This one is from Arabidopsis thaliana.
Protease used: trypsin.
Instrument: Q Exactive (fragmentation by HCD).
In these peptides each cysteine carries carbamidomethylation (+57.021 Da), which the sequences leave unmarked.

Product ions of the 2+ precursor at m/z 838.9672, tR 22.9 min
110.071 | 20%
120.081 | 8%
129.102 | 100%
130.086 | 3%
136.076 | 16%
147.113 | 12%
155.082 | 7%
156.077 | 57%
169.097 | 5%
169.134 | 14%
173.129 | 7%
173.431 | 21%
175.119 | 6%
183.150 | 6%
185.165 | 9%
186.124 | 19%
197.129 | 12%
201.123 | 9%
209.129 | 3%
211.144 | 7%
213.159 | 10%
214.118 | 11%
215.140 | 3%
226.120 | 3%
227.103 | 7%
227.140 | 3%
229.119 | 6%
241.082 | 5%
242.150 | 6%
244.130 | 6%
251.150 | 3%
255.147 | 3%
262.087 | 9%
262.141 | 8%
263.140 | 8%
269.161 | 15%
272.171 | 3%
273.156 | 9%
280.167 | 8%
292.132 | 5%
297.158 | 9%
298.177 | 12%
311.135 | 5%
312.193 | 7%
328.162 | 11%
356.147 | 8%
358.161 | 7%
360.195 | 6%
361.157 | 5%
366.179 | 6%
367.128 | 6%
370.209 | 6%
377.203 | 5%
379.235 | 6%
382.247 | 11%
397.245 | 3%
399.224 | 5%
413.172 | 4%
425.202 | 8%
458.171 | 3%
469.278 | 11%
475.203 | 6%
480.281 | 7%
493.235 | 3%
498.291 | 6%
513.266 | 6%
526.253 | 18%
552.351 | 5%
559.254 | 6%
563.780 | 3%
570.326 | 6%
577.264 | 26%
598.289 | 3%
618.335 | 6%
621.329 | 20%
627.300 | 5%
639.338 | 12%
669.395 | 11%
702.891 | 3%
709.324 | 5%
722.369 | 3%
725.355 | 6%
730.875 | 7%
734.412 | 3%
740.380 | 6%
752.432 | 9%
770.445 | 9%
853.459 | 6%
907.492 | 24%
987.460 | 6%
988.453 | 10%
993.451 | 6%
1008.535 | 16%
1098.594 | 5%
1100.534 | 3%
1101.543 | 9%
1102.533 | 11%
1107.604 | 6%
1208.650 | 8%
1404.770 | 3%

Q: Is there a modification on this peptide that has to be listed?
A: No modification to report.

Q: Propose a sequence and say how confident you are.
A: SGKPVTVTPEEGILIH
How sure: secure, 99%

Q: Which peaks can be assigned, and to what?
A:
- y1+, 156.077
- y2+, 269.161
- y3+, 382.247
- y5+, 552.351
- y8+, 907.492
- y9+, 1008.535
- y10+, 1107.604
- y11+, 1208.650
- y13+, 1404.770
- y13++, 702.891
- b3+, 273.156
- b4+, 370.209
- b5+, 469.278
- b6+, 570.326
- b7+, 669.395
- b8+, 770.445
- y2-H2O+, 251.150
- b3-H2O+, 255.147
- b8-H2O+, 752.432
- b13-H2O++, 639.338
- int(PVT-H2O), 280.167
- int(PVT), 298.177
- int(PEE), 356.147
- int(PVTV), 397.245
- int(TVTP), 399.224
- int(PVTVT), 498.291
- int(PEEGI), 526.253
- imm H, 110.071

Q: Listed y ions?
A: y1, y2, y3, y5, y8, y9, y10, y11 and y13.